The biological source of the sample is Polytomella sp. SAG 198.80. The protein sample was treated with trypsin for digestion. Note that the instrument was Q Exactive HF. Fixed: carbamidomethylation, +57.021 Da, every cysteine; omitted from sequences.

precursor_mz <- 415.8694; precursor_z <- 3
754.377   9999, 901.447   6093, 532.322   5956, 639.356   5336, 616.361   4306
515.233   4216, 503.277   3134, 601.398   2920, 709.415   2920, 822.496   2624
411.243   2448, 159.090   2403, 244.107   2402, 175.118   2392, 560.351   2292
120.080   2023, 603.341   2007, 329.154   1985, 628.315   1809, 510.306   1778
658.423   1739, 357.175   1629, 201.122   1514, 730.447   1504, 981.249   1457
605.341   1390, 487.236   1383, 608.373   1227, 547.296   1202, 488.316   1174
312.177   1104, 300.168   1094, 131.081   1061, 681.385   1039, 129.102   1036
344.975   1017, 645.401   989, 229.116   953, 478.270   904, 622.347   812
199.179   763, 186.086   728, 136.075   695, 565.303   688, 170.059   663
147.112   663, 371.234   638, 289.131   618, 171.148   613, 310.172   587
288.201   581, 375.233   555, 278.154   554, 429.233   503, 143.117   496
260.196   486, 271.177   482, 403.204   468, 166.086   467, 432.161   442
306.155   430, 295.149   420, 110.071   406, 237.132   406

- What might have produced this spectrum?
  SAWFDEVVHR, high

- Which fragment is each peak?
  110.07  immonium H
120.08  immonium F
131.08  a2
159.09  immonium W
175.12  y1
295.15  y2-NH3
312.18  y2
411.24  y3
510.31  y4
639.36  y5
754.38  y6
901.45  y7

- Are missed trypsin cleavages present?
  None were missed.